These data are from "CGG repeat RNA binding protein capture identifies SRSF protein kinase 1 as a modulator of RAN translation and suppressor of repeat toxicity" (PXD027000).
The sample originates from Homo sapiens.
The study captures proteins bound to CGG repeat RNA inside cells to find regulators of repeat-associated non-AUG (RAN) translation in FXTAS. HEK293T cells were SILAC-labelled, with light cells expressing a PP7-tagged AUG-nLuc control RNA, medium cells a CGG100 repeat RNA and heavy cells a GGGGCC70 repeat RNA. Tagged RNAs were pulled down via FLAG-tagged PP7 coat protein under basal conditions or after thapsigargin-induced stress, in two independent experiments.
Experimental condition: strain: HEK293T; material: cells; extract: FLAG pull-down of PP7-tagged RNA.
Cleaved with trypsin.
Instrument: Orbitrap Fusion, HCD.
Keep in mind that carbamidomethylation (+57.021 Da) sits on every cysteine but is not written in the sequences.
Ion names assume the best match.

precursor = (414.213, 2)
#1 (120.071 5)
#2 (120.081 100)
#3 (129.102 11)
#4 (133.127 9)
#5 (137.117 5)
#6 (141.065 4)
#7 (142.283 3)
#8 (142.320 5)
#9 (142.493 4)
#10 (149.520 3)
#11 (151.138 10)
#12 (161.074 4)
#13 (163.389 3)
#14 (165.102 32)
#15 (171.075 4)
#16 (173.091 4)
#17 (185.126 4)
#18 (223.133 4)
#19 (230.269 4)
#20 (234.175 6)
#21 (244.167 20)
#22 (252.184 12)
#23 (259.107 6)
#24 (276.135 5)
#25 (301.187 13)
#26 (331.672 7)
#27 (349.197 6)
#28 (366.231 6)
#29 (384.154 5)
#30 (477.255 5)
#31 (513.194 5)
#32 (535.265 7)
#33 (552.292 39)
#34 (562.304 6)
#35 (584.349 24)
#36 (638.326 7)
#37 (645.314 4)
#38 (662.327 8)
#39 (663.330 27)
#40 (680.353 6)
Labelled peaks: y1 +K(+4) = 151.138, y2 +T = 252.184, y3 +N = 366.231, y5 +GE = 552.292, y6 +Q = 680.353, b2 +FQ = 276.135, y1-H2O = 133.127, y2-H2O = 234.175, y3-NH3 = 349.197, y4-H2O = 477.255, y5-NH3 = 535.265, y6-NH3 = 663.330, y6-H2O++ = 331.672, b2-NH3 = 259.107, F immonium = 120.081
Best candidate: FQGENTK(+4)
Est. probability: 99%
Competing matches: none in contention
Elemental formula: C35H50[2H]4N10O13; Share of listed intensity explained: 57%; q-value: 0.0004; Protein's organism: Homo sapiens